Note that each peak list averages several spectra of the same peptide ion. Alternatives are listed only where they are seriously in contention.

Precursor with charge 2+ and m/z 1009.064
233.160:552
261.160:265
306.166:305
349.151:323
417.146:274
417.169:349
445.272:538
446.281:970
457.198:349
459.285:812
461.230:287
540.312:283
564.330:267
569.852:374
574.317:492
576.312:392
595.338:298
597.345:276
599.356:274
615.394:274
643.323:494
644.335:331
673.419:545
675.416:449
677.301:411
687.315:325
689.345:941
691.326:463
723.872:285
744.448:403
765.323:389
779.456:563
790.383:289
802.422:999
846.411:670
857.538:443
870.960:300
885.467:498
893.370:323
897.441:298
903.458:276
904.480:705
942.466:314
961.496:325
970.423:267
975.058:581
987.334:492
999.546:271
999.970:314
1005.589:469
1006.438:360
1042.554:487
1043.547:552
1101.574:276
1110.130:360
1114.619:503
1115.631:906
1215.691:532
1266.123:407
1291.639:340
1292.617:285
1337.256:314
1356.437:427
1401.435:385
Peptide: FIIAEDITGEALATLVVNK, 0.99
Modified residues: none
Chemical formula: C92H153N21O29
Monoisotopic mass: 2016.1143 Da
Matched intensity: 30%
Residues whose order the peaks leave open: F1-I2, I3-A4, G9-A11, T14-L15, V16-K19
Annotation: 459.285 [y(4)] | 673.419 [y(6)] | 744.448 [y(7)] | 857.538 [y(8)] | 1114.619 [y(11)] | 1215.691 [y(12)] | 261.160 [b(2)] | 445.272 [b(4)] | 574.317 [b(5)] | 689.345 [b(6)] | 802.422 [b(7)] | 903.458 [b(8)] | 599.356 [y(12)-H2O²⁺] | 885.467 [b(8)-H2O] | 942.466 [b(9)-H2O] | 233.160 [a(2)]

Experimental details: The material is from Zea mays. Precursors were fragmented using CID.